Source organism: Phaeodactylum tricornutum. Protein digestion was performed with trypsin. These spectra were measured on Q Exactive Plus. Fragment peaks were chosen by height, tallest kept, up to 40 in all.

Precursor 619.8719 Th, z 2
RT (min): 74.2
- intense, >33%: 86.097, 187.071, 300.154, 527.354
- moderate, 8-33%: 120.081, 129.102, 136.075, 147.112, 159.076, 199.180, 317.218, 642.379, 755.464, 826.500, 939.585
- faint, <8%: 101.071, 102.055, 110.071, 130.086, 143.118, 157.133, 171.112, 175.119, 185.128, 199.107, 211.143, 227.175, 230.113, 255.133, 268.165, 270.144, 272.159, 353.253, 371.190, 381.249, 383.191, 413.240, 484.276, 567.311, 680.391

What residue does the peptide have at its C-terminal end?
Lysine, i.e. K.

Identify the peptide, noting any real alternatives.
DALLAIDPLGIK, 99%

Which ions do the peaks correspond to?
imm. L/I (86.097); y1-H2O (129.102); y1-NH3 (130.086); int(LG-CO) (143.118); y1 (147.112); int(AL-CO) (157.133); a2 (159.076); int(LG) (171.112); int(AL) (185.128); b2 (187.071); int(LL-CO) (199.180); int(PL) (211.143); int(LL) (227.175); int(PLG) (268.165); a3 (272.159); b3 (300.154); y3 (317.218); int(PLGI) (381.249); int(DPLG) (383.191); b4 (413.240); b5 (484.276); y5 (527.354); y6 (642.379); y7 (755.464); y8 (826.500); y9 (939.585)

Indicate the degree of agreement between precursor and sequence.
Calculated m/z: 619.8714; error: +0.9 ppm.

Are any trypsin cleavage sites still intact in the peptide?
There are none.